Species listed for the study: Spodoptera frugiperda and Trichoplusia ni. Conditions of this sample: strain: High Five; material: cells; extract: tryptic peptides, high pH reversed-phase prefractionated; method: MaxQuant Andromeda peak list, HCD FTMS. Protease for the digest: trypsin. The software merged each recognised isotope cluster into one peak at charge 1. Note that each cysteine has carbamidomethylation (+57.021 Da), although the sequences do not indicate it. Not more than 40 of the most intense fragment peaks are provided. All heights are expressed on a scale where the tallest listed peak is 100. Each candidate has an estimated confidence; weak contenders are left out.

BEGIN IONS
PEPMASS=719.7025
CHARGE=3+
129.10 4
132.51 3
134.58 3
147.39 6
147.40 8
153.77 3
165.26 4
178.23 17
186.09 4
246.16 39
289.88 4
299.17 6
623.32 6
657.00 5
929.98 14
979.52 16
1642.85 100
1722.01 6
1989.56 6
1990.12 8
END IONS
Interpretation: LGQSEPTSLQHKLDVYDAR
Probability correct: 90%
Mods: none; Monoisotopic mass: 2156.0862 Da; Share of listed intensity explained: 70%; Bonds covered: 5 of 18; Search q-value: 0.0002; Protein match: transketolase (LOC113499721, A0A7E5W6G7); Location: 184-202; Protein's organism: Trichoplusia ni; Neutral mass: 2156.086 Da; Residues the ladder does not order: L1-Q3, S4-E5, P6-H11, K12-D14, V15-D17, A18-R19
Assigned peaks: 1642.85 [y14], 246.16 [y2], 979.52 [y8], 929.98 [y16++], 623.32 [y5], 299.17 [b3], 186.09 [internal GQ]